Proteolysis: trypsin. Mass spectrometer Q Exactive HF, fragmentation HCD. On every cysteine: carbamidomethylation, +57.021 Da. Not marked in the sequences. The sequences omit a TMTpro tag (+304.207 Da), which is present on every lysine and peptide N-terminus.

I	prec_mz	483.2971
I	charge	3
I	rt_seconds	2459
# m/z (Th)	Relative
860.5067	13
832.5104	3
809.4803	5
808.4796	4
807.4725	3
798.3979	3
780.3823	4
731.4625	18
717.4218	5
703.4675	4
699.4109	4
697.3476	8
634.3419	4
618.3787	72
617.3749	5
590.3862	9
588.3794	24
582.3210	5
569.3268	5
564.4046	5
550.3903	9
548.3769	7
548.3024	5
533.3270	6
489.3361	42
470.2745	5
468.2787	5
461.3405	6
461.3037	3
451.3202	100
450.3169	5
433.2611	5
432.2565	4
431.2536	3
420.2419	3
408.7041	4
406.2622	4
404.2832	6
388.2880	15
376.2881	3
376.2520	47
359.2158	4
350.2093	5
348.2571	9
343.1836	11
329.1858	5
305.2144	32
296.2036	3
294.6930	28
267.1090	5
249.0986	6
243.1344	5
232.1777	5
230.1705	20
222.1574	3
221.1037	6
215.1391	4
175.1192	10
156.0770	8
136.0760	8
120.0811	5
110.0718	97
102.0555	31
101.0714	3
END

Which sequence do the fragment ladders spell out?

With m/z 483.2971 and charge 3+, the precursor has a neutral mass of 1446.869 Da.

y series, C-terminal residue first, counted from water plus a proton (19.018):
y1 451.3202: +432.3024 = K(+304.21)
y2 588.3794: +137.0592 = H
y3 717.4218: +129.0424 = E
Beyond the last y ion, up to the whole peptide (MH+): 730.45 = a gap of unknown composition

The b-ion series, read from the N-terminus, with a start of 1.007 (one proton):
b1 376.2520: +375.2447 = A with the terminal +304.21
b2 489.3361: +113.0841 = L/I
b3 618.3787: +129.0426 = E
b4 731.4625: +113.0838 = L/I
b5 860.5067: +129.0442 = E
From: last b ion; to: whole peptide (MH+ - H2O); difference: 569.36 = a mass that would fit H + K(+304.21)

The peptide AIELEHK is the match, with a theoretical mass of 1446.869 Da. The ladders do not distinguish L from I.

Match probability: 99%
Identified fragments:
451.3202  y1
588.3794  y2
294.6930  y2 2+
717.4218  y3
359.2158  y3 2+
376.2520  b1
489.3361  b2
618.3787  b3
731.4625  b4
860.5067  b5
699.4109  y3-H2O
350.2093  y3-H2O 2+
348.2571  a1
461.3405  a2
590.3862  a3
703.4675  a4
832.5104  a5
215.1391  internal IE-CO
243.1344  internal IE
249.0986  internal EH-H2O
267.1090  internal EH
102.0555  imm E
110.0718  imm H
305.2144  whole tag